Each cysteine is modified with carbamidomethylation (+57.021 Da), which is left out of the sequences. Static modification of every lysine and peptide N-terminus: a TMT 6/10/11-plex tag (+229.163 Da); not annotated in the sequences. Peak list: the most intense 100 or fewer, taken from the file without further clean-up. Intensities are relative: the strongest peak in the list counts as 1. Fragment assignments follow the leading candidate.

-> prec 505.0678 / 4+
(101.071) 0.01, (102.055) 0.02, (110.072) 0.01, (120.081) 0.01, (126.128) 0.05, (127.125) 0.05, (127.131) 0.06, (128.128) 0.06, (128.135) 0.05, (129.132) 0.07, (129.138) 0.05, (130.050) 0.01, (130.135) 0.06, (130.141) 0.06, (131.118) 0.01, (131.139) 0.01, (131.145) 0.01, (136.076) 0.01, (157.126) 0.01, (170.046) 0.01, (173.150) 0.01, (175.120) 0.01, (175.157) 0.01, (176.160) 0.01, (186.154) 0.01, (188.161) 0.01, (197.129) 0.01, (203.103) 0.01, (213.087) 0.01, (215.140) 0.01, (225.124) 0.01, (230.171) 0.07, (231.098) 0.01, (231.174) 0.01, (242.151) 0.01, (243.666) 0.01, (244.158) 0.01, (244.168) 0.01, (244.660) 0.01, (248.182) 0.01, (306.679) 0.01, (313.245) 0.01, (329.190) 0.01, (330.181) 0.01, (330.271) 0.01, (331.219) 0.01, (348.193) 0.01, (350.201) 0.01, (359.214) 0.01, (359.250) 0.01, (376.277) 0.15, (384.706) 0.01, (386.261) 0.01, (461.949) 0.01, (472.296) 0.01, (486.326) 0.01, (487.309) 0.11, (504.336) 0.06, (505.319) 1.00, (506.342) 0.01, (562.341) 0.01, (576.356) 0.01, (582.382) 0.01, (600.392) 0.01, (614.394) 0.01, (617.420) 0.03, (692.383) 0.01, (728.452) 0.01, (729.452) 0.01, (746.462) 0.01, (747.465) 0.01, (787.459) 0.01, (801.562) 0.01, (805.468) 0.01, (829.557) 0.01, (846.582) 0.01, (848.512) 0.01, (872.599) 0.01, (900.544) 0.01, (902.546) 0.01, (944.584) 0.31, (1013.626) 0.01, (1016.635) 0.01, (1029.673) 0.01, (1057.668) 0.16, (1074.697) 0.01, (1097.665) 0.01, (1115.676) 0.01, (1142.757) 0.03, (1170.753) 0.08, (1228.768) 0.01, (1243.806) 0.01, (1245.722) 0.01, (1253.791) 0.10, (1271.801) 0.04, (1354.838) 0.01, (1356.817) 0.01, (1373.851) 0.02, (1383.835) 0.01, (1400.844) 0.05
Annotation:
- 101.071: immonium Q
- 102.055: immonium E
- 126.128: reporter ion
- 127.125: reporter ion
- 127.131: reporter ion
- 128.128: reporter ion
- 128.135: reporter ion
- 129.132: reporter ion
- 129.138: reporter ion
- 130.135: reporter ion
- 130.141: reporter ion
- 131.139: reporter ion
- 131.145: reporter ion
- 197.129: LT-H2O internal
- 203.103: TE-CO internal
- 213.087: TE-H2O internal
- 215.140: LT internal
- 230.171: intact tag
- 231.098: TE internal
- 231.174: intact tag iso1
- 242.151: LQ internal
- 244.158: y2-NH3²⁺
- 244.660: y2-NH3²⁺ iso1
- 331.219: a1
- 359.214: b1
- 359.250: y1-NH3
- 376.277: y1
- 472.296: b2
- 486.326: y2-H2O
- 487.309: y2-NH3
- 600.392: y3-NH3
- 617.420: y3
- 728.452: y4-H2O
- 746.462: y4
- 801.562: a3
- 829.557: b3
- 944.584: b4
- 1029.673: a5
- 1057.668: b5
- 1142.757: a6
- 1170.753: b6
- 1243.806: a7
- 1253.791: b7-H2O
- 1271.801: b7
- 1400.844: b8
Interpretation: ELKDLLTELQK - 99%
PTMs: only the fixed ones; Chemical formula: C83[13C]12H164N17[15N]3O26; Precursor error: -0.9 ppm; Backbone bonds with an ion: 9 of 10; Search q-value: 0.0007; Species: Homo sapiens; Neutral mass: 2016.242 Da

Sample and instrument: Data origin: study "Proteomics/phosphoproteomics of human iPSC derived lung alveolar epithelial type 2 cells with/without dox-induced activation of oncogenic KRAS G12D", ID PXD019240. The sample is from Homo sapiens. Proteins were cut into peptides with trypsin. Spectrometer: Q Exactive HF-X. The software merged each recognised isotope cluster into one peak at charge 1.